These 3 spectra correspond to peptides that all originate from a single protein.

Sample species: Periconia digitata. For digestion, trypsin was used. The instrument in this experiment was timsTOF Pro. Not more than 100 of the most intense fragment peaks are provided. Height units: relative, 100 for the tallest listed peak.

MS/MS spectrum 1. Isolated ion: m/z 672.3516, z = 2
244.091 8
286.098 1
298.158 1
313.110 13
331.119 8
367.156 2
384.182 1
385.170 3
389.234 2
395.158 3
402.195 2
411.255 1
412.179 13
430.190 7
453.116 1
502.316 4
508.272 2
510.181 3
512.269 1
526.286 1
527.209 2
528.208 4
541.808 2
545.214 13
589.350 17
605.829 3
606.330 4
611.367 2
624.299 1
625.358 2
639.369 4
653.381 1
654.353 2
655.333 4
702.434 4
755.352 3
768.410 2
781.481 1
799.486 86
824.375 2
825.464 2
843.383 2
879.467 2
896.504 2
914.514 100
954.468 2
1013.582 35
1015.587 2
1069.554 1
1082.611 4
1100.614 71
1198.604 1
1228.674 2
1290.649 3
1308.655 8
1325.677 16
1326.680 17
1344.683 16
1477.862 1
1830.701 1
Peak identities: 389.234 y3, 502.316 y4, 589.350 y5, 702.434 y6, 799.486 y7, 914.514 y8, 1013.582 y9, 1100.614 y10, 1228.674 y11, 244.091 b2, 331.119 b3, 430.190 b4, 545.214 b5, 755.352 b7, 781.481 y7-H2O, 896.504 y8-H2O, 1082.611 y10-H2O, 541.808 y10-H2O++, 605.829 y11-H2O++, 606.330 y11-NH3++, 313.110 b3-H2O, 412.179 b4-H2O, 527.209 b5-H2O, 824.375 b8-H2O, 402.195 a4, 411.255 int. PISL, 653.381 int. PISLLE
Sequences that fit:
  DQSVDPISLLEK | 99%

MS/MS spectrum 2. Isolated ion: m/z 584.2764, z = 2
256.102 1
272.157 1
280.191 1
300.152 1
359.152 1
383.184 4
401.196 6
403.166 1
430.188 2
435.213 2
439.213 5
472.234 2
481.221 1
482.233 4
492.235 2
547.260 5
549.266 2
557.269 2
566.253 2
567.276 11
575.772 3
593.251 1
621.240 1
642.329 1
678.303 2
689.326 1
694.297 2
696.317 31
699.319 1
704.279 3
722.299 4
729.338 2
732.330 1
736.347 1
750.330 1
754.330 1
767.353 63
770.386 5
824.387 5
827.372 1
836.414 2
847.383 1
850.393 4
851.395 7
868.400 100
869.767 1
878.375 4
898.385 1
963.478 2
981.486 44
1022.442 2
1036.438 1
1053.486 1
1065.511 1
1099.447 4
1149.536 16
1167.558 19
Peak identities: 439.213 y3, 567.276 y4, 696.317 y5, 767.353 y6, 868.400 y7, 981.486 y8, 300.152 b3, 401.196 b4, 472.234 b5, 729.338 b7, 549.266 y4-H2O, 678.303 y5-H2O, 750.330 y6-NH3, 850.393 y7-H2O, 963.478 y8-H2O, 482.233 y8-H2O++, 547.260 y9-NH3++, 383.184 b4-H2O, 272.157 a3, 575.772 precursor-NH3++, 430.188 int. TAEQ
Sequences that fit:
  GEITAEQYEK | 99%

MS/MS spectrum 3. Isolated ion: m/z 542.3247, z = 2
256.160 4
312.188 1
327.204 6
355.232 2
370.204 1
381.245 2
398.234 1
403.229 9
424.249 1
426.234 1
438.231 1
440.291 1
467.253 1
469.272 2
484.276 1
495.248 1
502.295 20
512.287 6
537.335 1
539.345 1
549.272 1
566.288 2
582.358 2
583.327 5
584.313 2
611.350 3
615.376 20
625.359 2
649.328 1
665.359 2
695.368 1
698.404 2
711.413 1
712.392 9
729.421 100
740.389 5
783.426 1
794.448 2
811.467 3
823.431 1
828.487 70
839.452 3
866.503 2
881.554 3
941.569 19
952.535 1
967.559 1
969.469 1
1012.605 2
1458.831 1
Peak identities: 403.229 y4, 502.295 y5, 615.376 y6, 729.421 y7, 828.487 y8, 941.569 y9, 1012.605 y10, 256.160 b3, 355.232 b4, 469.272 b5, 582.358 b6, 866.503 b9, 712.392 y7-NH3, 811.467 y8-NH3, 398.234 int. ALVN
Sequences that fit:
  AALVNLVNAAK | 99%

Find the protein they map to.
5-methyltetrahydropteroyltriglutamate--homocysteine S-methyltransferase (PDIGIT_LOCUS11456, A0A9W4XNT2).

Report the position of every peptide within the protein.
DQSVDPISLLEK (175-186), GEITAEQYEK (459-468), AALVNLVNAAK (748-758).

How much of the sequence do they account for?
Sequence coverage: 33/766 residues, 4%.